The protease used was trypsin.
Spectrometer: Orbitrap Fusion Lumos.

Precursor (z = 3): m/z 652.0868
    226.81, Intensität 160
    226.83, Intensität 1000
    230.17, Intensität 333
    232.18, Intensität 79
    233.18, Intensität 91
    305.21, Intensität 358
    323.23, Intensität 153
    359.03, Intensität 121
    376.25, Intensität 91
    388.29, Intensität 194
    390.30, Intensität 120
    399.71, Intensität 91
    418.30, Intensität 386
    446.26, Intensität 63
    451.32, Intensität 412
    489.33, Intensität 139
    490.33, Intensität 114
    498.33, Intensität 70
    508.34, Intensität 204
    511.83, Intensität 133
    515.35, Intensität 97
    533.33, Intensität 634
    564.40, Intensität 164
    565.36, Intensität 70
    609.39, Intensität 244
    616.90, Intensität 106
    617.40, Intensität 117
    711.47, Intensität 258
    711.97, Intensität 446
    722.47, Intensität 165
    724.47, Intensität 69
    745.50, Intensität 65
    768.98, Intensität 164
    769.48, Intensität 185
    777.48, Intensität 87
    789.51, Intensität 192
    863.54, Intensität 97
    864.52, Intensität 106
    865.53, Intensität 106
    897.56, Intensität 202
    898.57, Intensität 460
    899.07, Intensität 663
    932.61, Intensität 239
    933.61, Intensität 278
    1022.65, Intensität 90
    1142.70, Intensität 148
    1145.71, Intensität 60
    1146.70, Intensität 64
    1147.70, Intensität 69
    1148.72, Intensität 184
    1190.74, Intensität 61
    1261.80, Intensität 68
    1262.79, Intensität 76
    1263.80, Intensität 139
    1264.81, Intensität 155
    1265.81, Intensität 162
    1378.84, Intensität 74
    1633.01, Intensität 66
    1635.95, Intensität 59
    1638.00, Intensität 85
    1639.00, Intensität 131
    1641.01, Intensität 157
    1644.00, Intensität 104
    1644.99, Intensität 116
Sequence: (+304.21)-LDGK(+304.21)PLLTGK(+304.21) (almost certain)
Modified residues: a TMTpro tag on the N-terminus, a TMTpro tag on K4 and a TMTpro tag on K10; Theoretical neutral mass: 1953.2444 Da; Mass error: -3.0 ppm; Matched intensity: 40%; Backbone bonds with an ion: 7 of 9; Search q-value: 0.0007; Observed mass: 1953.239 Da; Order not shown by the fragments: G3-K4, P5-L6
Labelled peaks: 451.32 is y1 | 508.34 is y2 | 609.39 is y3 | 722.47 is y4 | 932.61 is y6 | 711.47 is y8++ | 768.98 is y9++ | 418.30 is b1 | 533.33 is b2 | 1022.65 is b4 | 511.83 is b4++ | 616.90 is b6++ | 490.33 is y2-H2O | 390.30 is a1 | 305.21 is whole tag | 617.40 is b6++ iso1 | 711.97 is y8++ iso1 | 769.48 is y9++ iso1 | 933.61 is y6 iso1